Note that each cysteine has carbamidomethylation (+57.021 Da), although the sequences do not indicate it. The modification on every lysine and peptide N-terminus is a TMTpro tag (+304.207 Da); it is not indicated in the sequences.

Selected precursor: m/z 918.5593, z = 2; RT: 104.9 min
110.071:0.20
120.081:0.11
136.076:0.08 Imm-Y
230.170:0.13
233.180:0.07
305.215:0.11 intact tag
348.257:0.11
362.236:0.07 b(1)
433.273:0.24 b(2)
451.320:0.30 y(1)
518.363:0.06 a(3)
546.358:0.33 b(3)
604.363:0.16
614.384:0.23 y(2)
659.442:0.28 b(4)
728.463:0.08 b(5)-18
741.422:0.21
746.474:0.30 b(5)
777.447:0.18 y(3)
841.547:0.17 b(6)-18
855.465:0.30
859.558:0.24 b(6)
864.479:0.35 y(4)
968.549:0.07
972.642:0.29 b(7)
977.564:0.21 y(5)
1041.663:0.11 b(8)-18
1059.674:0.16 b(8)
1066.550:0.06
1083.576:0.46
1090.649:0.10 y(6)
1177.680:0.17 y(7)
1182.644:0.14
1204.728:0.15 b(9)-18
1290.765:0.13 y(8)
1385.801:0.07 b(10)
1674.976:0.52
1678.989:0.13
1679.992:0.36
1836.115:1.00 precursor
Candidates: {"GAILSLLSYYK": 0.99}
Error: -0.7 ppm | Share of listed intensity explained: 64% | Protein: Glutamate receptor 3 (Gria3, P19492) | Location: 141-151 | Taxon: Rattus norvegicus | Precursor neutral mass: 1835.104 Da | Order taken from the database: none

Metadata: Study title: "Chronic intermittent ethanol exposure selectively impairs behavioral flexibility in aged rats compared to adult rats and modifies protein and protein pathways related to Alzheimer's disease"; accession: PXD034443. Material from Rattus norvegicus was analysed. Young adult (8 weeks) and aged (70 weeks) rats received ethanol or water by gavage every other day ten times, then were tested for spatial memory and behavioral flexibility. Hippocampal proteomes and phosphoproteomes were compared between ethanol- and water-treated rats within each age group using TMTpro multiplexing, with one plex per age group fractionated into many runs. The digestion used trypsin. The experiment used Q Exactive HF as its mass spectrometer.